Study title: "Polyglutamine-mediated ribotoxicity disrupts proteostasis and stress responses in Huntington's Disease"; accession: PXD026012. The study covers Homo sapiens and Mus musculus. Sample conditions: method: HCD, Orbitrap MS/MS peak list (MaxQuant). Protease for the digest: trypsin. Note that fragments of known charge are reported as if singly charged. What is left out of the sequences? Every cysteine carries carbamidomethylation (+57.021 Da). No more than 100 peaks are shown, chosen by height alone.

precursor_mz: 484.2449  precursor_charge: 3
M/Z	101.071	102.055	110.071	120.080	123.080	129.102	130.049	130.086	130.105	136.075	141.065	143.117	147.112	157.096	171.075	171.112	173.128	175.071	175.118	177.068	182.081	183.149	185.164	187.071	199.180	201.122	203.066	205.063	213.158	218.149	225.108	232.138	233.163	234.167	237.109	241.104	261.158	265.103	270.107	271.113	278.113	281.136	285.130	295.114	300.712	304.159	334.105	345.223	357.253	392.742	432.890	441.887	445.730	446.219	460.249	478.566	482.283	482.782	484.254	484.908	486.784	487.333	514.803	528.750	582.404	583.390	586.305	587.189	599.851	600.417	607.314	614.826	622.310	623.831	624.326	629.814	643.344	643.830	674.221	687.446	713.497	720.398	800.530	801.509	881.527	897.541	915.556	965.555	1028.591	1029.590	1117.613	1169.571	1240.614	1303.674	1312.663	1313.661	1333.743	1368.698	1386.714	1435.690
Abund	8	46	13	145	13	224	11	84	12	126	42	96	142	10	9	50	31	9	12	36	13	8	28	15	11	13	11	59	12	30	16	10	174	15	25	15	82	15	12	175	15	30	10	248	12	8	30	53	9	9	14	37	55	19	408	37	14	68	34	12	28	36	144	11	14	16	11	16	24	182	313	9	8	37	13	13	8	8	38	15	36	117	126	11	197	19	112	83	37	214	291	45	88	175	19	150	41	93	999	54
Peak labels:
102.055	immonium E
129.102	y1-H2O
130.086	y1-NH3
130.105	y1-H2O M+1
141.065	b2-CH4SO
147.112	y1
177.068	a2
201.122	y2-NH3
205.063	b2
218.149	y2
270.107	b3-CH4SO
300.712	y5++
334.105	b3
357.253	y6++
478.566	precursor-NH3+++
487.333	y4
583.390	y5-NH3
587.189	b6-CH4SO
600.417	y5
614.826	y11-H2O++
623.831	y11++
624.326	y11++ M+1
643.344	y12-H2O++
643.830	y12-NH3++
674.221	b7-CH4SO
713.497	y6
800.530	y7
897.541	y8-H2O
915.556	y8
1117.613	y10
1169.571	b11-CH4SO
1240.614	b12-CH4SO
1303.674	y12
Hits:
* M[Oxidation]GESDDSILRLAK (confidence 99%)
Chemical formula: C59H103N17O23S
Theoretical neutral mass: 1449.7133 Da
Backbone bonds with an ion: 10 of 12
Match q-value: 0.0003
Precursor neutral mass: 1449.713 Da
Residues whose order the peaks leave open: S4-D5, R10-L11